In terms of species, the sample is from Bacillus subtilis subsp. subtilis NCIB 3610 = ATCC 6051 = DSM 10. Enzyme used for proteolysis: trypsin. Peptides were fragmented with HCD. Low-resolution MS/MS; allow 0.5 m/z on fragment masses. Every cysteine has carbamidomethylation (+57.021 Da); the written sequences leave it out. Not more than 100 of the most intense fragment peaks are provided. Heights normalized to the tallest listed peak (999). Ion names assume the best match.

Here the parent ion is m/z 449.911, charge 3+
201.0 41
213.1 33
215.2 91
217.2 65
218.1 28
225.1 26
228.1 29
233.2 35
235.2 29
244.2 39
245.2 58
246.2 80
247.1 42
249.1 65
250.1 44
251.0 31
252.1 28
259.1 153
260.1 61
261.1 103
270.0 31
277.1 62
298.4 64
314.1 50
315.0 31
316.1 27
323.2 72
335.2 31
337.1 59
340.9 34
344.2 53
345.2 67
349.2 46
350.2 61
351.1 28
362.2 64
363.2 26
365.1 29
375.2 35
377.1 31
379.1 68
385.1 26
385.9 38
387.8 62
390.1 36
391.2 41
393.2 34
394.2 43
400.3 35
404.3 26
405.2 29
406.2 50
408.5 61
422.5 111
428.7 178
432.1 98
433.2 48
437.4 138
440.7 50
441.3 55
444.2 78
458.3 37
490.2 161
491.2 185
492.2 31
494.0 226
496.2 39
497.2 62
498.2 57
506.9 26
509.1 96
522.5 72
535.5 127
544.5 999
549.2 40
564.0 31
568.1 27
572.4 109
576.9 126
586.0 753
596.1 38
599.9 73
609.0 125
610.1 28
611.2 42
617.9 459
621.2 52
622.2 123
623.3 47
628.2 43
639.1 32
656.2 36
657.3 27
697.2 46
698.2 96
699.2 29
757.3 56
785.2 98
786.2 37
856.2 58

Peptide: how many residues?
Peptide length = 10 residues.

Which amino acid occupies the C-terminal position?
R, that is, arginine.

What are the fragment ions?
y6^2 = 437.4, y7^2 +L = 494.0, y8^2 +T = 544.5, y9^2 +M[+15.9949] = 617.9, b2 +IM[+15.9949] = 261.1, b3 +T = 362.2, b8^2 = 509.1, y8-H2O^2 = 535.5, y9-H2O^2 = 609.0, y5^3 or y3^2 = 259.1

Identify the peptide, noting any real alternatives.
IM[+15.9949]TLVEQWRR
How sure: 0.99

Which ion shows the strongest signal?
The peak at m/z 544.5 is assigned to y8^2, which represents the last 8 residues (TLVEQWRR), charge 2+.

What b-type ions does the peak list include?
b2, b3 and b8.

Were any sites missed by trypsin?
Count: 1. Location: after R9.

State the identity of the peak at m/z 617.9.
m/z 617.9 is y9^2: the last 9 residues (MTLVEQWRR), charge 2+.